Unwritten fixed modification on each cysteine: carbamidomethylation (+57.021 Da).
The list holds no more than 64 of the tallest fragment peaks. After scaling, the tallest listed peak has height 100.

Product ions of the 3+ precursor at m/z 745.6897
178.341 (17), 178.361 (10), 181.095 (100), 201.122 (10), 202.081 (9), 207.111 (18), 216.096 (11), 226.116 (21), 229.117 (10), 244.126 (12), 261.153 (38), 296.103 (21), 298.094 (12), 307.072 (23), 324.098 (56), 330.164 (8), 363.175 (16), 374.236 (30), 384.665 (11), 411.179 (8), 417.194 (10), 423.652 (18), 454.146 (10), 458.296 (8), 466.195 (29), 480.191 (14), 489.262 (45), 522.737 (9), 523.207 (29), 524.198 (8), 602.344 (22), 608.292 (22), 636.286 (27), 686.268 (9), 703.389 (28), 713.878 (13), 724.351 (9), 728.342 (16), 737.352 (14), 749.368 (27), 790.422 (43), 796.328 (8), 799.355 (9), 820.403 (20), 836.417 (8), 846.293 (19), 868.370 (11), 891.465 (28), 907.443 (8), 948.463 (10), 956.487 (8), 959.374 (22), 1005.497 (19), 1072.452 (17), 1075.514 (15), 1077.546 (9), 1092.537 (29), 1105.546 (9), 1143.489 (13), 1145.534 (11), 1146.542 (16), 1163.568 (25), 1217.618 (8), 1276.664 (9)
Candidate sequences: {"YCPQHCILASNTSTIDLNK": "near certain"}
Precursor error: +0.6 ppm
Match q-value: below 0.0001
Precursor neutral mass: 2234.047 Da
Explained peaks:
178.341 17 n/a
178.361 10 n/a
181.095 100 n/a
201.122 10 int(ID-28)
202.081 9 int(SN)
207.111 18 n/a
216.096 11 int(NT)
226.116 21 int(PQ)
229.117 10 int(ID)
244.126 12 y2-17
261.153 38 y2
296.103 21 a2
298.094 12 int(HC)
307.072 23 n/a
324.098 56 b2
330.164 8 int(TID)
363.175 16 int(PQH)
374.236 30 y3
384.665 11 n/a
411.179 8 int(HCI)
417.194 10 int(STID)
423.652 18 b6^2+
454.146 10 n/a
458.296 8 n/a
466.195 29 n/a
480.191 14 b7^2+
489.262 45 y4
522.737 9 n/a
523.207 29 int(CPQH)
524.198 8 n/a
602.344 22 y5
608.292 22 n/a
636.286 27 int(PQHCI)
686.268 9 b5
703.389 28 y6
713.878 13 n/a
724.351 9 n/a
728.342 16 n/a
737.352 14 n/a
749.368 27 int(PQHCIL)
790.422 43 y7
796.328 8 n/a
799.355 9 n/a
820.403 20 n/a
836.417 8 n/a
846.293 19 b6
868.370 11 n/a
891.465 28 y8
907.443 8 n/a
948.463 10 n/a
956.487 8 n/a
959.374 22 b7
1005.497 19 y9
1072.452 17 b8
1075.514 15 y10-17
1077.546 9 n/a
1092.537 29 y10
1105.546 9 n/a
1143.489 13 b9
1145.534 11 n/a
1146.542 16 y11-17
1163.568 25 y11
1217.618 8 n/a
1276.664 9 y12

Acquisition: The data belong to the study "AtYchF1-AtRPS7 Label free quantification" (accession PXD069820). Material from Arabidopsis thaliana was analysed. Total protein from 11-day-old whole seedlings, chloroform-methanol precipitation, urea lysis, DTT/iodoacetamide, overnight tryptic digestion, C18 desalting; label-free LC-MS/MS on an Orbitrap Fusion Lumos. Proteolysis was carried out with trypsin. Acquired on Orbitrap Fusion Lumos with HCD.